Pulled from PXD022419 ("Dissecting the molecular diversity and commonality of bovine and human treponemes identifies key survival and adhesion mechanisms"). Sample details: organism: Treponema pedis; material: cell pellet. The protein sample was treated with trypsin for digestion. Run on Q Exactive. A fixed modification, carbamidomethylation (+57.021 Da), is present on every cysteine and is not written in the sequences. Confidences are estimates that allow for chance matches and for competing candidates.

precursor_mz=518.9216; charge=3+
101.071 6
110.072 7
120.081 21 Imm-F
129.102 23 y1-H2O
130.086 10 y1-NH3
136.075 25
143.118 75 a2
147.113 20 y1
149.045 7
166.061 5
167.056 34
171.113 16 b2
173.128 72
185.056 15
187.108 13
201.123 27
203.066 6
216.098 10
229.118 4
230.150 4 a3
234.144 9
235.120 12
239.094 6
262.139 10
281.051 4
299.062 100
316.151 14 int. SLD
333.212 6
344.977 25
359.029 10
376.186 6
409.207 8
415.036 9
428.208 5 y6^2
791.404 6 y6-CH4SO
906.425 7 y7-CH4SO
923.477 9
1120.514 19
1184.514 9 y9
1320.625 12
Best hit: AVSLDVDEREFM[Oxidation]K (0.90)
Monoisotopic mass: 1553.7396 Da
Backbone bonds with an ion: 4 of 12
From protein: Large ribosomal subunit protein bL25 (rplY, S6A8L3)
Precursor neutral mass: 1553.743 Da
Order not shown by the fragments: A1-V2, S3-L4, D5-D7, E8-M12